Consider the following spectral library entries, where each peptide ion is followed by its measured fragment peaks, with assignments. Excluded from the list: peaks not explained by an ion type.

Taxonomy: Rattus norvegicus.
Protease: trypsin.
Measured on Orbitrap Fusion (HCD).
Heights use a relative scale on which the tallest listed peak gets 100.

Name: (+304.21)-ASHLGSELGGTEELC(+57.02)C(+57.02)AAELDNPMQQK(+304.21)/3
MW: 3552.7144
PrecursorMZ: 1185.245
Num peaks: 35
305.214 24 cleaved tag
357.159 13 int. PMQ
376.251 22 b1
392.106 19 int. C(+57.02)C(+57.02)A
451.320 100 y1
463.283 25 b2
468.268 18 y5^2
493.765 36 b7^2
550.306 20 b8^2
550.808 26 b8^2+i
562.352 23 y2-NH3
572.347 19 a3
578.817 25 b9^2
579.378 69 y2
600.342 47 b3
607.328 23 b10^2
648.846 18 b11-H2O^2
690.411 23 y3-NH3
707.437 45 y3
713.368 18 b12-H2O^2
713.426 36 b4
722.373 31 b12^2
722.875 33 b12^2+i
770.448 14 b5
777.890 20 b13-H2O^2
778.391 21 b13-H2O^2+i
786.894 73 b13^2
787.396 84 b13^2+i
843.437 27 b14^2
843.938 33 b14^2+i
935.530 79 y5
986.523 28 b7
1049.572 21 y6
1099.606 23 b8
1164.599 18 y7
Assignment confidence: 0.99